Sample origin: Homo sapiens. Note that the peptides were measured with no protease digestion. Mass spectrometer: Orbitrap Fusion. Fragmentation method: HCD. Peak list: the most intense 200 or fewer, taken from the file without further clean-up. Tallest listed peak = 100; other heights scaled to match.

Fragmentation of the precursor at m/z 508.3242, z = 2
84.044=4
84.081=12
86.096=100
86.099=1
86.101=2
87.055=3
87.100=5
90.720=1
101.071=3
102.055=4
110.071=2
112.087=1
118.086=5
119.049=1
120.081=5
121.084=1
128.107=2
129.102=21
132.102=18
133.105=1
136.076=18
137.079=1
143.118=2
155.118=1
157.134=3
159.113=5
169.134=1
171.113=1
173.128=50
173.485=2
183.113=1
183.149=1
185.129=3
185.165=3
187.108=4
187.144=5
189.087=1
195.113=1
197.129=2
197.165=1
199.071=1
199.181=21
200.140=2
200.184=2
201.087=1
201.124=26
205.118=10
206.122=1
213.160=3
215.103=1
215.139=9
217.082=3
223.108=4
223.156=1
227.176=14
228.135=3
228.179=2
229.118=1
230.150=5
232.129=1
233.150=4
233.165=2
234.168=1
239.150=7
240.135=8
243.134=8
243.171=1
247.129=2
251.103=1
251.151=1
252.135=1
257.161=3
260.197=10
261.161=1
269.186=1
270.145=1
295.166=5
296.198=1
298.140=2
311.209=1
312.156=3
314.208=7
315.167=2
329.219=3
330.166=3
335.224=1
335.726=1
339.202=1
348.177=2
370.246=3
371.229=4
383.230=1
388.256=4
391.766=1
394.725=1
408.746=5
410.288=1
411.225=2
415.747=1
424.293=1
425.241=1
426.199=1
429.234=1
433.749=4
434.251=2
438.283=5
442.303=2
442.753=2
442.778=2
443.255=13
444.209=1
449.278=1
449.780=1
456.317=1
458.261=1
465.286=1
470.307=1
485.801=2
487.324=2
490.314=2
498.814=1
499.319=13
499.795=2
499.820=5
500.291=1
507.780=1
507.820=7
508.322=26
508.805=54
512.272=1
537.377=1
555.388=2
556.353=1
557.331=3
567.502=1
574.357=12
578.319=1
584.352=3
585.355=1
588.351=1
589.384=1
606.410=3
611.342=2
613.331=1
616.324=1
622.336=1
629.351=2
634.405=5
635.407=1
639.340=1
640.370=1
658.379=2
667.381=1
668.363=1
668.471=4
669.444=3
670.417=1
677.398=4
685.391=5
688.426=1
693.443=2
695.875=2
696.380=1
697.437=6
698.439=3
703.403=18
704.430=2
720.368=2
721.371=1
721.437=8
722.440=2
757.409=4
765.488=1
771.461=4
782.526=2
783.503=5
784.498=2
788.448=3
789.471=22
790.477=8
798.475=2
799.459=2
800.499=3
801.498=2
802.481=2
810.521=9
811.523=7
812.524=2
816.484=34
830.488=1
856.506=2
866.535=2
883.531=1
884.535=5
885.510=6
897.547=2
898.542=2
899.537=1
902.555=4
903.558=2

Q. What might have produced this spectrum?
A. ILTKVIDTL
Conf.: 0.99
Next best: n/a

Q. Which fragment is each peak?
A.
imm L/I	86.10
parent 2+	508.32
y_7	789.47
a_2	199.18
y_1	132.10
b_2	227.18
parent-H2O 2+	499.32
y_4-H2O	443.26
imm K-NH3	84.08
y_2-H2O	215.14
y_7 M+1	790.48
b_7	783.50
parent-H2O 2+ M+1	499.82
y_7-H2O	771.46
y_2	233.15
b_6	668.47
y_8	902.56
y_3-H2O	330.17
internal TKV	329.22
b_5	555.39
internal LTKV	442.30
y_3	348.18
b_8-H2O	866.54
a_2 M+1	200.18
b_8 2+	442.78
y_8 M+1	903.56
b_2 M+1	228.18
y_6	688.43
y_6-H2O	670.42
internal TKV-H2O	311.21
internal VIDT	429.23
y_1 M+1	133.11
b_4	456.32
b_7-H2O	765.49
b_5-H2O	537.38
Likely co-fragmented peptide: SLLESVQKL, charge 2, m/z 508.80; its peaks: b_2 201.12, y_2 260.20, b_3 314.21, y_3 388.26, y_4 487.32, y_5 574.36, b_6 629.35, y_6 703.40, b_7 757.41, y_7 816.48, b_8 885.51